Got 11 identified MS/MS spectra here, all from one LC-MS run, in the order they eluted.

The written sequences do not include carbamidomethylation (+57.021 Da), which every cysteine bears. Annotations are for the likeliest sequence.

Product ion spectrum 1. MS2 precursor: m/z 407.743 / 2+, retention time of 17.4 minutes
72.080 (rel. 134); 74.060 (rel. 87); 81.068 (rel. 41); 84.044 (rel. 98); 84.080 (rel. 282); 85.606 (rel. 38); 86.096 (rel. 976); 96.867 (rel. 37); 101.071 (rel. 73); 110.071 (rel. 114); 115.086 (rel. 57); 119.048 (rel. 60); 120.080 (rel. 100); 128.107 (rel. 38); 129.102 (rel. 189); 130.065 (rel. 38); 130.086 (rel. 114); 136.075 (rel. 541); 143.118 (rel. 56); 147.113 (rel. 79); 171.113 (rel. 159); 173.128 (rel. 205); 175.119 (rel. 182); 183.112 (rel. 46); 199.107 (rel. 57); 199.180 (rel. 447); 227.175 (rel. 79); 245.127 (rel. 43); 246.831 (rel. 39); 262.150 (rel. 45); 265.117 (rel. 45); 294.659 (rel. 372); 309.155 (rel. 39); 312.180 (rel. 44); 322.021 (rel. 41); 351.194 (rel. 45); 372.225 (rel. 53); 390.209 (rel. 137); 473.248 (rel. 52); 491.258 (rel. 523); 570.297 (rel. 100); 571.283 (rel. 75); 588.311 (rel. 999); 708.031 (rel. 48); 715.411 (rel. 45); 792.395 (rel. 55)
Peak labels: 74.060 is imm T, 84.044 is imm Q-17, 86.096 is imm L/I, 101.071 is imm Q, 171.113 is PT-28 internal, 175.119 is y1, 199.107 is PT internal, 199.180 is a2, 227.175 is b2, 245.127 is y2-17, 262.150 is y2, 294.659 is y5^2, 390.209 is y3, 473.248 is y4-18, 491.258 is y4, 570.297 is y5-18, 571.283 is y5-17, 588.311 is y5
Proposed peptide: LLPTQSR [high, 99%]
Formula: C35H63N11O11
Calculated mass: 813.4709 Da
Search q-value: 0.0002
Order taken from the database: none

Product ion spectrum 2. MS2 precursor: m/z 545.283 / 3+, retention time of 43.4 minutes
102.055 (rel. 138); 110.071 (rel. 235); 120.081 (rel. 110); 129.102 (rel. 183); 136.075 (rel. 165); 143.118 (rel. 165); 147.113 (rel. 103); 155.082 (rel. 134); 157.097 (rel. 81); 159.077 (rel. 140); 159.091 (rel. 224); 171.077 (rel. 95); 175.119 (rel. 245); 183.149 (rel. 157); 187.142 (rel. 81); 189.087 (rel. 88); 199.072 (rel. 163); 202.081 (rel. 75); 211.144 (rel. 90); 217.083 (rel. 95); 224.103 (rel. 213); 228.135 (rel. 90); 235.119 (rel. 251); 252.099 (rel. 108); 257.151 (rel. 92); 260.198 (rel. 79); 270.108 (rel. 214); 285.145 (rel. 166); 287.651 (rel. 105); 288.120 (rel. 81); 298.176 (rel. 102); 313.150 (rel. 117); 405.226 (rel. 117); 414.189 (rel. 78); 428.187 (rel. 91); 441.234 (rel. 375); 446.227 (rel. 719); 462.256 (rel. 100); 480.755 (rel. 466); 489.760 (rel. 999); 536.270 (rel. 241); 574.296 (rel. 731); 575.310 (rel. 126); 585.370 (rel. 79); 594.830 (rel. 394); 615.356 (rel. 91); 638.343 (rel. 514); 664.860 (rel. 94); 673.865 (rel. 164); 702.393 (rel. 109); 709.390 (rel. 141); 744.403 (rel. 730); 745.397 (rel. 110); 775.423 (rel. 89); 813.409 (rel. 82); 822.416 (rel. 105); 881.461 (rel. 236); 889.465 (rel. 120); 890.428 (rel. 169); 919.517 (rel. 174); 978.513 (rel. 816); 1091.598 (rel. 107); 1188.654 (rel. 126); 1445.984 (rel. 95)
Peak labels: 102.055 is a1, 110.071 is imm H, 159.077 is SA internal, 175.119 is y1, 183.149 is PL-28 internal, 189.087 is a2, 199.072 is b2-18, 202.081 is GSG internal, 211.144 is PL internal, 217.083 is b2, 235.119 is PH internal, 270.108 is b3-18, 287.651 is y6^2, 288.120 is b3, 298.176 is SPL internal, 405.226 is LPHG internal, 441.234 is y9^2, 480.755 is y10-18^2, 489.760 is y10^2, 574.296 is y6, 594.830 is y12^2, 638.343 is y13^2, 664.860 is y14-18^2, 673.865 is y14^2, 744.403 is y8, 881.461 is y9, 978.513 is y10, 1091.598 is y11, 1188.654 is y12
Proposed peptide: ESAASPLPHGLPTGSGR [high, 99%]
Formula: C69H112N22O24
Calculated mass: 1632.8220 Da
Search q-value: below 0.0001
Order taken from the database: E1-S2, G10-L11, P12-G16

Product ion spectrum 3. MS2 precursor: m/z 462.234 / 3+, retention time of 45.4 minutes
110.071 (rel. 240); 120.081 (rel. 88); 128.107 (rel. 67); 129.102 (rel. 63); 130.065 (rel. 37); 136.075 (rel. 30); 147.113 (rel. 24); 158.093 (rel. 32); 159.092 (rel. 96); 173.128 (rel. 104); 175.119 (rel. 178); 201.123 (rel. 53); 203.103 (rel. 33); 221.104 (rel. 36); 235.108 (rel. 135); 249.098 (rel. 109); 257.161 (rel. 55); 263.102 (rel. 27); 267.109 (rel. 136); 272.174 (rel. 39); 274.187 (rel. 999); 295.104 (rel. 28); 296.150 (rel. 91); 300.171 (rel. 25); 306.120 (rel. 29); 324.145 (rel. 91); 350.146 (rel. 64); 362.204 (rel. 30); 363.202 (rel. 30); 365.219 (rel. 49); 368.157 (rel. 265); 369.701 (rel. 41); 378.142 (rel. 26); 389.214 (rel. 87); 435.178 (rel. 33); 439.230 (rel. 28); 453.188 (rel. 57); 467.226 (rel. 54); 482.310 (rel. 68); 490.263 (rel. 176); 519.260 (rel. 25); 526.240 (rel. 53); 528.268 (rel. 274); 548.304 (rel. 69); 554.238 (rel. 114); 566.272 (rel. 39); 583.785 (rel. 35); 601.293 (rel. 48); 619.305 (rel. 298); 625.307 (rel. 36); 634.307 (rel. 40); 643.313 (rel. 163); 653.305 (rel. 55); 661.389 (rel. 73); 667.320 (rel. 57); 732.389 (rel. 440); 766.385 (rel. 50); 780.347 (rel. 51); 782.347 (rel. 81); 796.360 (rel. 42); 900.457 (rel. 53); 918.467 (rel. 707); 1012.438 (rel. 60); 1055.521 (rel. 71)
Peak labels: 110.071 is imm H, 158.093 is y1-17, 159.092 is imm W, 173.128 is a2, 175.119 is y1, 201.123 is b2, 249.098 is EH-18 internal, 257.161 is y2-17, 267.109 is EH internal, 272.174 is WL-28 internal, 274.187 is y2, 296.150 is HW-28 internal, 300.171 is WL internal, 324.145 is HW internal, 350.146 is TEH-18 internal, 368.157 is TEH internal, 389.214 is y3, 435.178 is EHW-18 internal, 439.230 is a4, 453.188 is EHW internal, 467.226 is b4, 490.263 is y4, 519.260 is y8-18^2, 528.268 is y8^2, 554.238 is TEHW internal, 566.272 is EHWL internal, 583.785 is y9-18^2, 601.293 is y5-18, 619.305 is y5, 625.307 is a5, 634.307 is y10-18^2, 643.313 is y10^2, 653.305 is b5, 732.389 is y6, 766.385 is b6, 900.457 is y7-18, 918.467 is y7, 1055.521 is y8
Proposed peptide: VTEHWLETDVR [high, 99%]
Formula: C61H93N17O20
Calculated mass: 1383.6783 Da
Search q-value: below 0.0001
Order taken from the database: none

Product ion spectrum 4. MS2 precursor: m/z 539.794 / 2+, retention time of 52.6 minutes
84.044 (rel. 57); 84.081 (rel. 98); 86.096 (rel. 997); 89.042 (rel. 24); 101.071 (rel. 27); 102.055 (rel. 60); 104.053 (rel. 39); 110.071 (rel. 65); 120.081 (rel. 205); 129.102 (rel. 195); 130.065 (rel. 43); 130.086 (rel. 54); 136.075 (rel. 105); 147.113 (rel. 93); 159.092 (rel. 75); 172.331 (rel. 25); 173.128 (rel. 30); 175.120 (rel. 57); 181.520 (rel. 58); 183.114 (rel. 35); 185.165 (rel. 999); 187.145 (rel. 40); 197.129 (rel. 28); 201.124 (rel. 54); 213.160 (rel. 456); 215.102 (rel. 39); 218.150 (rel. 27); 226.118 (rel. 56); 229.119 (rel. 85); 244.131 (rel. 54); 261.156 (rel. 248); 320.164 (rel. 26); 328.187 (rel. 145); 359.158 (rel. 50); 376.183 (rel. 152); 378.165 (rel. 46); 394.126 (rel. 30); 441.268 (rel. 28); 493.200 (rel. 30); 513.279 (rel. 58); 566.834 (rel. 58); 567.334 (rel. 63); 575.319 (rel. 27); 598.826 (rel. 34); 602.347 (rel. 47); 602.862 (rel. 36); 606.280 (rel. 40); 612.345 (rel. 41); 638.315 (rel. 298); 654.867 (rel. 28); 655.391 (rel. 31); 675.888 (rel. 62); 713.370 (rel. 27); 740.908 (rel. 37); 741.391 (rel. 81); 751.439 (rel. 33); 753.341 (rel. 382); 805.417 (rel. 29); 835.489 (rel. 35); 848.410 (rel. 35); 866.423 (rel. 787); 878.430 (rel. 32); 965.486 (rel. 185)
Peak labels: 84.081 is imm K-17, 86.096 is imm L/I, 129.102 is y1-18, 130.086 is y1-17, 136.075 is imm Y, 147.113 is y1, 185.165 is a2, 201.124 is ID-28 internal, 213.160 is b2, 215.102 is DV internal, 229.119 is ID internal, 244.131 is y2-17, 261.156 is y2, 328.187 is VID internal, 359.158 is y3-17, 376.183 is y3, 378.165 is DVY internal, 441.268 is b4, 638.315 is y5, 753.341 is y6, 848.410 is y7-18, 866.423 is y7, 965.486 is y8
Proposed peptide: IVIDVYDNK [high, 99%]
Formula: C49H79N11O16
Calculated mass: 1077.5706 Da
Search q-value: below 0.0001
Order taken from the database: V5-Y6

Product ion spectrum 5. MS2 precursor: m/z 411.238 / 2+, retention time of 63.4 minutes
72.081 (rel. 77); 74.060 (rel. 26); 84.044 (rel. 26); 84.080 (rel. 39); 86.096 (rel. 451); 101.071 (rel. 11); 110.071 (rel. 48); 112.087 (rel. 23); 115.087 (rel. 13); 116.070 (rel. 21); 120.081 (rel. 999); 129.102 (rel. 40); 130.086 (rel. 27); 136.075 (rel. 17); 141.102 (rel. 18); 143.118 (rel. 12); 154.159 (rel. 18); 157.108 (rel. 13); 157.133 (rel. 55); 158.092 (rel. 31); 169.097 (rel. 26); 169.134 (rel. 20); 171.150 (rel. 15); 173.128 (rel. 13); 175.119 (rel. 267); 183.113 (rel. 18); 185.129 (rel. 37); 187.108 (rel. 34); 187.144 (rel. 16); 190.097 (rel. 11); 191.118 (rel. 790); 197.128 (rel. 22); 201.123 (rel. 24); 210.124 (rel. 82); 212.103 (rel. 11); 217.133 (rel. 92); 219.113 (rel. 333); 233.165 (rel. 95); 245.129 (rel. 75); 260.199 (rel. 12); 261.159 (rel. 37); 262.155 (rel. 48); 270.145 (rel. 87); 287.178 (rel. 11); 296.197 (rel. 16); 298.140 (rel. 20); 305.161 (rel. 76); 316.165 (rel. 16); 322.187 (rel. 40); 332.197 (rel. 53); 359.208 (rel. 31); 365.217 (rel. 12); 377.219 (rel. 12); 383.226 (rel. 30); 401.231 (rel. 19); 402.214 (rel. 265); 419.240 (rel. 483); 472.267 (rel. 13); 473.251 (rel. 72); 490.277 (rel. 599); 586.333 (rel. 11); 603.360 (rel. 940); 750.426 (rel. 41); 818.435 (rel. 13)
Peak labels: 86.096 is imm L/I, 112.087 is imm R-17, 120.081 is imm F, 141.102 is AP-28 internal, 157.108 is y1-18, 157.133 is LA-28 internal, 158.092 is y1-17, 169.097 is AP internal, 175.119 is y1, 185.129 is LA internal, 191.118 is a2, 217.133 is PF-28 internal, 219.113 is b2, 233.165 is FL-28 internal, 245.129 is PF internal, 261.159 is FL internal, 305.161 is y2-17, 316.165 is APF internal, 322.187 is y2, 332.197 is b3, 401.231 is y3-18, 402.214 is y3-17, 419.240 is y3, 472.267 is y4-18, 473.251 is y4-17, 490.277 is y4, 586.333 is y5-17, 603.360 is y5, 750.426 is y6
Proposed peptide: AFLAPFR [high, 99%]
Formula: C41H60N10O8
Calculated mass: 820.4596 Da
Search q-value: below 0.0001
Order taken from the database: none

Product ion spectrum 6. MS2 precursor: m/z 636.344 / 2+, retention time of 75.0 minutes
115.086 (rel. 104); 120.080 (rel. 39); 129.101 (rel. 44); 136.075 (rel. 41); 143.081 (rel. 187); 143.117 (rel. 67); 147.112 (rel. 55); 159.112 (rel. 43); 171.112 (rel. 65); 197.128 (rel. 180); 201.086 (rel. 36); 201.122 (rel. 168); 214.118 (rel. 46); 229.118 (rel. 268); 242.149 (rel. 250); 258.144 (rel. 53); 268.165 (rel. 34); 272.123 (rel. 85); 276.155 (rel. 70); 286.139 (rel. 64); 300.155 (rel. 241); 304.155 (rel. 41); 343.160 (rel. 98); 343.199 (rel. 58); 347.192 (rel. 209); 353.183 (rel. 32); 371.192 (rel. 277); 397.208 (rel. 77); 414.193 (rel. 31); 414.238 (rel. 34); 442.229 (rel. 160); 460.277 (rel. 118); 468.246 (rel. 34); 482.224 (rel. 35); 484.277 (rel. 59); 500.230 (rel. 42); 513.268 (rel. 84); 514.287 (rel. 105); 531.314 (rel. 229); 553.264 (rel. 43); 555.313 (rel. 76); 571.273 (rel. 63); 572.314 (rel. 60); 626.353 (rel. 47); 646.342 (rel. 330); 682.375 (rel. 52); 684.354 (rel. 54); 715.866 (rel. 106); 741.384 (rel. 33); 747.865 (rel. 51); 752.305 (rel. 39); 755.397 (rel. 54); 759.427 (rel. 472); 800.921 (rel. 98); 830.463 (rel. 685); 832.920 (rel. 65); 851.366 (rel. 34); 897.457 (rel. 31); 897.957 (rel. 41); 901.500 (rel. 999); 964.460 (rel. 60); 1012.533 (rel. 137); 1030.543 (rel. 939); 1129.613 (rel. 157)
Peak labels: 115.086 is a2, 129.101 is y1-18, 143.081 is b2, 143.117 is AV-28 internal, 147.112 is y1, 171.112 is AV internal, 201.086 is EA internal, 201.122 is VE-28 internal, 229.118 is VE internal, 242.149 is b3, 258.144 is y2-18, 272.123 is EAA internal, 276.155 is y2, 300.155 is AVE internal, 343.199 is a4, 347.192 is y3, 353.183 is b4-18, 371.192 is b4, 414.238 is a5, 442.229 is b5, 460.277 is y4, 513.268 is b6, 514.287 is y5-17, 531.314 is y5, 626.353 is b7, 646.342 is y6, 741.384 is b8, 759.427 is y7, 830.463 is y8, 901.500 is y9, 1012.533 is y10-18, 1030.543 is y10, 1129.613 is y11
Proposed peptide: AAVEAALDALAEK [high, 99%]
Formula: C55H94N14O20
Calculated mass: 1270.6769 Da
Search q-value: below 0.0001
Order taken from the database: none

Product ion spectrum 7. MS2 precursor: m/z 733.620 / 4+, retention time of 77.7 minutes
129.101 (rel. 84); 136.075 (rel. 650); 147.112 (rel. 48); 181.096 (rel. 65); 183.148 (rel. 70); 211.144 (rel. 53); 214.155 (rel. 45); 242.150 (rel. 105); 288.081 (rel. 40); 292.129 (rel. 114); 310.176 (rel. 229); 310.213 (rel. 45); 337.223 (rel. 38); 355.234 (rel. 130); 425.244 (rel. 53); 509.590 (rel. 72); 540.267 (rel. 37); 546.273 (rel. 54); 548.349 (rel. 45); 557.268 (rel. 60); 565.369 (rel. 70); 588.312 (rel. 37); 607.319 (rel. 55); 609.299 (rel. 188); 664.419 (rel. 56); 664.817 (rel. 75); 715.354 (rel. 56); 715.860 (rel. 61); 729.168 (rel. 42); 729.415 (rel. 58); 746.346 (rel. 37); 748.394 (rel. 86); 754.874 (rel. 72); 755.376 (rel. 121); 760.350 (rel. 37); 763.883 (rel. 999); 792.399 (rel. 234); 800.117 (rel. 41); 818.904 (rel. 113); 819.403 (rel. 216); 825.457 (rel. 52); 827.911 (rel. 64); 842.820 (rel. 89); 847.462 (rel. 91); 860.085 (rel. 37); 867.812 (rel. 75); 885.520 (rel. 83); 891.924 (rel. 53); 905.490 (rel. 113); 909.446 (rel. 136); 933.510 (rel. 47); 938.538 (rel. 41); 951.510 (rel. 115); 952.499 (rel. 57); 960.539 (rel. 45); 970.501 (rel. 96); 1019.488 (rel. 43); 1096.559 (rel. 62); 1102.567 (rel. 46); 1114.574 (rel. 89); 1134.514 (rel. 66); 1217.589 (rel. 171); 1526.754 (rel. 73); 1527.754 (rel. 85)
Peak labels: 129.101 is y1-18, 136.075 is imm Y, 147.112 is y1, 183.148 is LP-28 internal, 211.144 is LP internal, 214.155 is a2, 242.150 is b2, 288.081 is DDG internal, 292.129 is YQ internal, 310.176 is y2, 310.213 is PLV internal, 337.223 is b3-18, 355.234 is b3, 509.590 is y13^3, 540.267 is PLVDD internal, 548.349 is b5-17, 557.268 is PSESR internal, 565.369 is b5, 607.319 is y10^2, 715.354 is y12^2, 715.860 is y12^2 isotope, 754.874 is y13-18^2, 755.376 is y13-17^2, 763.883 is y13^2, 818.904 is y14-18^2, 819.403 is y14-17^2, 827.911 is y14^2, 909.446 is y15^2, 933.510 is b9-18, 951.510 is b9, 970.501 is y8, 1019.488 is y17^2, 1096.559 is b10-18, 1114.574 is b10, 1134.514 is y19^2, 1526.754 is y13, 1527.754 is y13 isotope
Proposed peptide: QLLPLVDDGYYQPSESRPPTHLDYK [high, 99%]
Formula: C133H199N33O42
Calculated mass: 2930.4450 Da
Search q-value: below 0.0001
Order taken from the database: Q1-L2, P4-L5, S14-E15, S16-R17, P18-D23

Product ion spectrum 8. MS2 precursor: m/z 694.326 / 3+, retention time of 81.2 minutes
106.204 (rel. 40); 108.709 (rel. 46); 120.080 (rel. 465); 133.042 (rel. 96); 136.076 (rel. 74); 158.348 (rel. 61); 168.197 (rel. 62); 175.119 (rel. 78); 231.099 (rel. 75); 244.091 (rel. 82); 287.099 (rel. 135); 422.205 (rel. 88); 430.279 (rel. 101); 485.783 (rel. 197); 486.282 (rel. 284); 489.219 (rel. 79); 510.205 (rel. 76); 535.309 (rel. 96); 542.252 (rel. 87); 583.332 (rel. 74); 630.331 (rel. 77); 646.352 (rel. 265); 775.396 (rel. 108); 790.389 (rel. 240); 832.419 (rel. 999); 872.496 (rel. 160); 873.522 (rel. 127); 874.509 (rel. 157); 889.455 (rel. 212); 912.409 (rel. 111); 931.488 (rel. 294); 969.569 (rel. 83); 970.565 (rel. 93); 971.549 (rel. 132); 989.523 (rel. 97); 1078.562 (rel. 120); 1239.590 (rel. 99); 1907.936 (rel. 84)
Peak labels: 120.080 is imm F, 133.042 is imm C(cam), 175.119 is y1, 231.099 is b2, 430.279 is y4, 646.352 is y6, 775.396 is y7, 832.419 is y8, 931.488 is y9, 1078.562 is y10
Proposed peptide: TEAGVENAACFVGESEAALR [fairly high, 90%]
Formula: C86H137N25O33S
Calculated mass: 2079.9531 Da
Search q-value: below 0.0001
Order taken from the database: T1-E2, A3-C10, S15-E16, A17-L19

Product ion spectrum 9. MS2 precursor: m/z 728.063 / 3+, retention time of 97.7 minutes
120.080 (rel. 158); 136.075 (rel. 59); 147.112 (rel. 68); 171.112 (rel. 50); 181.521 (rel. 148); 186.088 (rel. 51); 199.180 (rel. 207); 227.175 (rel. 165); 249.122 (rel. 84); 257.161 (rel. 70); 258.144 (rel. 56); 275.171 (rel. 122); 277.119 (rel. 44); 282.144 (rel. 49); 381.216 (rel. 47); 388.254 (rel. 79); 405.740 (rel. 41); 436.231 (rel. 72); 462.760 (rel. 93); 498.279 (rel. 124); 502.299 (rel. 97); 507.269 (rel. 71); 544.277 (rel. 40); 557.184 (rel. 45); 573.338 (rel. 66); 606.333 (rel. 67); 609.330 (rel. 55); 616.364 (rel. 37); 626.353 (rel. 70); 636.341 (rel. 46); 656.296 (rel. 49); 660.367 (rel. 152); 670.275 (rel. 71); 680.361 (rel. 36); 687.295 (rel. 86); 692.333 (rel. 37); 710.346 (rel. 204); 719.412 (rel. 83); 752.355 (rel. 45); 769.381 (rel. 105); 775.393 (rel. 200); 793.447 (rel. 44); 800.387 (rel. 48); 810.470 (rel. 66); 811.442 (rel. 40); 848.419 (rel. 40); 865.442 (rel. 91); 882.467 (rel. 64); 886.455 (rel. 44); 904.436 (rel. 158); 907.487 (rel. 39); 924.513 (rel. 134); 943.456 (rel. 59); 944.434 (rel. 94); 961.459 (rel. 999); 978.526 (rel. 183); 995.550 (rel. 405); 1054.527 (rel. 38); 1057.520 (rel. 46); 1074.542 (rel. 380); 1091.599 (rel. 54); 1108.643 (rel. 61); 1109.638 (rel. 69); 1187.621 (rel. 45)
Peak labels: 147.112 is y1, 171.112 is GL internal, 186.088 is AN internal, 199.180 is a2, 227.175 is b2, 257.161 is y2-18, 258.144 is y2-17, 275.171 is y2, 388.254 is y3, 502.299 is y4, 573.338 is y5, 609.330 is b6-17, 626.353 is b6, 660.367 is y6, 775.393 is y7, 793.447 is b8-17, 810.470 is b8, 904.436 is y8, 907.487 is b9-17, 924.513 is b9, 943.456 is y9-18, 944.434 is y9-17, 961.459 is y9, 978.526 is b10-17, 995.550 is b10, 1057.520 is y10-17, 1074.542 is y10, 1091.599 is b11-17, 1108.643 is b11, 1109.638 is b11 isotope, 1187.621 is y11
Proposed peptide: LLIDNGLANALIGEDSANIQK [high, 99%]
Formula: C94H160N26O33
Calculated mass: 2181.1641 Da
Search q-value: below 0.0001
Order taken from the database: I3-G6, L7-A8

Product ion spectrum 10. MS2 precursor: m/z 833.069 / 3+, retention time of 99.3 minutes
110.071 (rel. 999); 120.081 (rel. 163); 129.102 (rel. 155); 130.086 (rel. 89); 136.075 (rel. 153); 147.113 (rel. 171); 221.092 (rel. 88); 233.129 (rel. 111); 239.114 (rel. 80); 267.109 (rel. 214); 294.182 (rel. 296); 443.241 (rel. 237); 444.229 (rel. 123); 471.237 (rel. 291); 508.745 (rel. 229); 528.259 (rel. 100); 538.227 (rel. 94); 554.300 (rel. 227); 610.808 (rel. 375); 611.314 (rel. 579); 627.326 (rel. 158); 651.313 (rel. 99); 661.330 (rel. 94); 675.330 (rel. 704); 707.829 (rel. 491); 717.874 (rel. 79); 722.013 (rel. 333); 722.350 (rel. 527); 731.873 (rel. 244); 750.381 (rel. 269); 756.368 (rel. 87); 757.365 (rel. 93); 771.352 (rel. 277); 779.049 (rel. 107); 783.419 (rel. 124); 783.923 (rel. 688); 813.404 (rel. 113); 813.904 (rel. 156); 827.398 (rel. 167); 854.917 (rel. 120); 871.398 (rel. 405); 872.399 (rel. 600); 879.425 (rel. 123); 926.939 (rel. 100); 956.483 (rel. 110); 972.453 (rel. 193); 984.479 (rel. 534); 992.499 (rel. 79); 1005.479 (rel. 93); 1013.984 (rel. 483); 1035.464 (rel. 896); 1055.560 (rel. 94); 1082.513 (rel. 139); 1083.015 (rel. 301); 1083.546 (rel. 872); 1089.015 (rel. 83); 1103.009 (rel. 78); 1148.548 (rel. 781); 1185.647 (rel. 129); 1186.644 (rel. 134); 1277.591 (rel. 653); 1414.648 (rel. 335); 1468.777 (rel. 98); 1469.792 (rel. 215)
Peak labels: 110.071 is imm H, 120.081 is imm F, 129.102 is y1-18, 130.086 is y1-17, 136.075 is imm Y, 147.113 is y1, 221.092 is b2, 239.114 is HE-28 internal, 267.109 is HE internal, 294.182 is y2, 443.241 is a4, 471.237 is b4, 528.259 is b5, 554.300 is y4, 610.808 is b11^2, 611.314 is y5, 627.326 is b6, 675.330 is b12^2, 707.829 is y11^2, 722.013 is y18^3, 722.350 is y18^3 isotope, 731.873 is b13^2, 756.368 is b7, 757.365 is y12^2, 771.352 is y6, 813.404 is b14^2, 813.904 is y13^2, 827.398 is prec-17^3, 854.917 is b15-18^2, 871.398 is b8, 872.399 is y7, 926.939 is y15-18^2, 956.483 is a9, 972.453 is b17^2, 984.479 is b9, 1005.479 is y17-17^2, 1013.984 is y17^2, 1035.464 is y8, 1055.560 is a10, 1082.513 is y18^2, 1083.015 is y18^2 isotope, 1083.546 is b10, 1148.548 is y9, 1277.591 is y10, 1414.648 is y11
Proposed peptide: YGIHGVEDLVHEIYTCGPYFK [high, 99%]
Formula: C116H165N27O33S
Calculated mass: 2496.1784 Da
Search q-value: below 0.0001
Order taken from the database: Y1-G2, P18-Y19

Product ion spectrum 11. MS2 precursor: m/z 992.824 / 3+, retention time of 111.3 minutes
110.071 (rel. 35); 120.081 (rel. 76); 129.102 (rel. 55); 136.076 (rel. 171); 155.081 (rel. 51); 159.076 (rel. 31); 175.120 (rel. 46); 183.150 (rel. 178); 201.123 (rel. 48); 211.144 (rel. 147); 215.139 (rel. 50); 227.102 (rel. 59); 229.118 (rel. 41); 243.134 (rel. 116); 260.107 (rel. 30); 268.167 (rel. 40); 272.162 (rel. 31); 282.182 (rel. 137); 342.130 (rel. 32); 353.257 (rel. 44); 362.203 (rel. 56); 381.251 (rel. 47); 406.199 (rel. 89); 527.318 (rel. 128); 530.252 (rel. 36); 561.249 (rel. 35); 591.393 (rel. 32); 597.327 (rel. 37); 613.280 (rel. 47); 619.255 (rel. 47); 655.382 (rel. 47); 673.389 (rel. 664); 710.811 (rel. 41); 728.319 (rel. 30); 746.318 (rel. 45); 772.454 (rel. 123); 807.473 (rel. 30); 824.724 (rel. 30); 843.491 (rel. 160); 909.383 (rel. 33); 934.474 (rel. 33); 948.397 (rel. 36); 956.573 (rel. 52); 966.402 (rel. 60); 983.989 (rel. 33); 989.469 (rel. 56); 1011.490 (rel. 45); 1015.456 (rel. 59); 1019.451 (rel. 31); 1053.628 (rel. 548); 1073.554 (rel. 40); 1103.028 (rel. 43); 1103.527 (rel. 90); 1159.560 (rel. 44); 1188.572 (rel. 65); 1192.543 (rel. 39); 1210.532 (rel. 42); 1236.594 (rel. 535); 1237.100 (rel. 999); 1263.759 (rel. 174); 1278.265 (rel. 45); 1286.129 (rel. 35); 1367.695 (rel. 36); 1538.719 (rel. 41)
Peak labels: 120.081 is imm F, 129.102 is y1-18, 136.076 is imm Y, 155.081 is GP internal, 159.076 is b2, 183.150 is PL-28 internal, 201.123 is LS internal, 211.144 is PL internal, 215.139 is TL internal, 227.102 is EP internal, 243.134 is LE internal, 260.107 is MQ internal, 268.167 is AVP internal, 272.162 is b3, 282.182 is PLA internal, 342.130 is DEP internal, 362.203 is y3, 381.251 is PLAV internal, 527.318 is y10^2, 613.280 is b6-18, 619.255 is PFMQD internal, 655.382 is y6-18, 673.389 is y6, 746.318 is b7, 772.454 is y7, 843.491 is y8, 909.383 is b8, 948.397 is b9-18, 956.573 is y9, 966.402 is b9, 1053.628 is y10, 1210.532 is b11, 1263.759 is y12
Proposed peptide: SALEETDYGPFMQDEPLPLAVPTLSQK [high, 99%]
Formula: C133H206N30O45S
Calculated mass: 2975.4474 Da
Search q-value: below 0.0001
Order taken from the database: S1-A2, E4-D7, P10-F11, M12-E15, P16-L17, P22-L24, S25-K27

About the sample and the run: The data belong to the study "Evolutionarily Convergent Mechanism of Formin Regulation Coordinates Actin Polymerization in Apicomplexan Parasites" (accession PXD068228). Taxonomy: Toxoplasma gondii ME49. Sample conditions: strain: ME49; extract: in-gel tryptic digest. Proteins were subjected to digestion with trypsin. Data were collected on Orbitrap Eclipse.